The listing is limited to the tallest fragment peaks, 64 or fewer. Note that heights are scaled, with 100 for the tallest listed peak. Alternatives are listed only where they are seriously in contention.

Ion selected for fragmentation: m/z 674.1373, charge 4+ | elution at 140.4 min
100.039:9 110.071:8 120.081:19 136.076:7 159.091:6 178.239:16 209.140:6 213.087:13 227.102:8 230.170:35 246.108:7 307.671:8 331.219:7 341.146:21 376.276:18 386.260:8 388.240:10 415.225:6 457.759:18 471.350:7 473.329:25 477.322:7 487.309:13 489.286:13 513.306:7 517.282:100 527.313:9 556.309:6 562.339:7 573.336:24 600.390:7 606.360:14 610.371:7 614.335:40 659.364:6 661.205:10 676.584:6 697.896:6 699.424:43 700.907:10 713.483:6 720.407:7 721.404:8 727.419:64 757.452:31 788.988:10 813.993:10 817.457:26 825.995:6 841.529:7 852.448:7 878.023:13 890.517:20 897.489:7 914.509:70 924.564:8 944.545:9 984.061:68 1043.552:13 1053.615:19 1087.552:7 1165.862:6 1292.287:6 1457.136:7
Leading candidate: [TMT6plex]-TGEPIPDQLLK[TMT6plex]EPPFPLSTR
Confidence: almost certain
Mods: a TMT 6/10/11-plex tag on the N-terminus and a TMT 6/10/11-plex tag on K11
Molecular formula: C118[13C]8H203N27[15N]2O35
Explained intensity: 71%
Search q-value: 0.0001
Protein's organism: Felis catus
Peak assignments: 517.28 -> b3, 914.51 -> y8, 984.06 -> y15++, 727.42 -> b5, 699.42 -> a5, 614.34 -> b4, 230.17 -> intact tag, 757.45 -> y11++, 817.46 -> y7, 573.34 -> y5, 341.15 -> int PDQ, 890.52 -> b12++, 120.08 -> immonium F, 457.76 -> y8++, 878.02 -> y13++, 487.31 -> int K[TMT6plex]E, 213.09 -> int PD, 1043.55 -> y9, 489.29 -> a3, 388.24 -> b2, 700.91 -> y10++, 813.99 -> y12++, 227.10 -> int EP, 331.22 -> b1, 600.39 -> int LK[TMT6plex]E, 897.49 -> y8-NH3, 471.35 -> int LK[TMT6plex], 720.41 -> y6, 556.31 -> y5-NH3, 826.00 -> b11++

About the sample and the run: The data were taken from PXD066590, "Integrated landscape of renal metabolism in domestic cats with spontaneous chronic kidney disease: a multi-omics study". Taxon: Felis catus. The peptides come from proteins digested with trypsin. For these measurements the instrument was Orbitrap Fusion Lumos.